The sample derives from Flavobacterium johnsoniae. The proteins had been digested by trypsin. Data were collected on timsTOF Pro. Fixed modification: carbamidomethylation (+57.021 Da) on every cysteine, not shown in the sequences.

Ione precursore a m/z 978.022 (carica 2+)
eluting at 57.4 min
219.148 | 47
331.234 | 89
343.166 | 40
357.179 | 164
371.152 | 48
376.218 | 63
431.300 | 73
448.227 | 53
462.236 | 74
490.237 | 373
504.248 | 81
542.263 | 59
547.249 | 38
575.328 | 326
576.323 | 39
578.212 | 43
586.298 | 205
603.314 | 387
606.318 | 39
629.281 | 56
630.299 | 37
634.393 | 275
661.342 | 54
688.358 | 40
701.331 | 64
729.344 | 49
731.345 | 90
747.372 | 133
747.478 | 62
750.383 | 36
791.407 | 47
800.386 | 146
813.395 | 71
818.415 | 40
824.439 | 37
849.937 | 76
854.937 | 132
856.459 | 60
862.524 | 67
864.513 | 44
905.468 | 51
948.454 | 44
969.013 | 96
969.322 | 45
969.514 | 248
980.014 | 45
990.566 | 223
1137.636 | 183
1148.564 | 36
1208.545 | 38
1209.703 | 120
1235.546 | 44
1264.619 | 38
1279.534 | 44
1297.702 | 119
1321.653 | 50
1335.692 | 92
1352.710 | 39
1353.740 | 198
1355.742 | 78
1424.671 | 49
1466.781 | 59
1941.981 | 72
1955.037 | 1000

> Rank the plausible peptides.
FVNEIGSAFENIGFVALK
Assignment confidence: 99%

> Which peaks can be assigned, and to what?
219.148 → a_2
331.234 → y_3
357.179 → NEI internal
462.236 → a_4
490.237 → b_4
504.248 → FENI internal
586.298 → b_5-17
603.314 → b_5
634.393 → y_6
729.344 → b_7-18
747.372 → b_7
747.478 → y_7
800.386 → b_8-18
818.415 → b_8
854.937 → y_16^2
948.454 → b_9-17
969.013 → p-18^2
969.514 → p-17^2
990.566 → y_9
1137.636 → y_10
1208.545 → b_11
1321.653 → b_12
1335.692 → y_13-17
1352.710 → y_13
1955.037 → p